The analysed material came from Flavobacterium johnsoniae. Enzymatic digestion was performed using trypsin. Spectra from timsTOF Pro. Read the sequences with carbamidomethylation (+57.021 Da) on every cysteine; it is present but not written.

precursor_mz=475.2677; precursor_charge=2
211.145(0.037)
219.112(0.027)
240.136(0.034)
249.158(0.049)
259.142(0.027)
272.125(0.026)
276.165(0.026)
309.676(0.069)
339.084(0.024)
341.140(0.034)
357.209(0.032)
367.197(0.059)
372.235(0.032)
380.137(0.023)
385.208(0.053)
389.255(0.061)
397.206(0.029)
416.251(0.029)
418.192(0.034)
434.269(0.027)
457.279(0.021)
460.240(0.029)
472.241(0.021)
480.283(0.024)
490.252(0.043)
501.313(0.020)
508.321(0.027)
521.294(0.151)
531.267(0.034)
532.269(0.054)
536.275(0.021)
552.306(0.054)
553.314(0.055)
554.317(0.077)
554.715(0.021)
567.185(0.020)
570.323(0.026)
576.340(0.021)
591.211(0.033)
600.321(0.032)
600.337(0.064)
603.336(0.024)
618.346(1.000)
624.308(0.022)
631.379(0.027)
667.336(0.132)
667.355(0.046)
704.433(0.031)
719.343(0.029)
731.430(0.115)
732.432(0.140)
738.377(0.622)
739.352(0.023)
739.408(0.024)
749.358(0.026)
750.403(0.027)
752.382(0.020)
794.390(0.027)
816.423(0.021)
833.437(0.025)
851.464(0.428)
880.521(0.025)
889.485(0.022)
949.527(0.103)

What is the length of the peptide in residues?
9 amino acid residues.

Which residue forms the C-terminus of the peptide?
Lysine, symbol K.

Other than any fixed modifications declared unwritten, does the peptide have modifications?
No, there is none to report.

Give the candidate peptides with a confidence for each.
AFIPSSISK [strong]

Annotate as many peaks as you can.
{"b2": 219.112, "internal PSS": 272.125, "y6^2+": 309.676, "y7-H2O^2+": 357.209, "internal IPSS": 385.208, "y4-H2O": 416.251, "internal PSSIS": 472.241, "y5": 521.294, "y6-H2O": 600.337, "y6": 618.346, "y7": 731.430}

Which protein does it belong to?
Iron complex outermembrane recepter protein (SAMN05444388_103414, A0A1M5LCE9), residues 249 to 257.

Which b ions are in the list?
b2.

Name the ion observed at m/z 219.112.
m/z 219.112 = b2; the first 2 residues (AF), charge 1+.

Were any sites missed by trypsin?
Zero missed sites.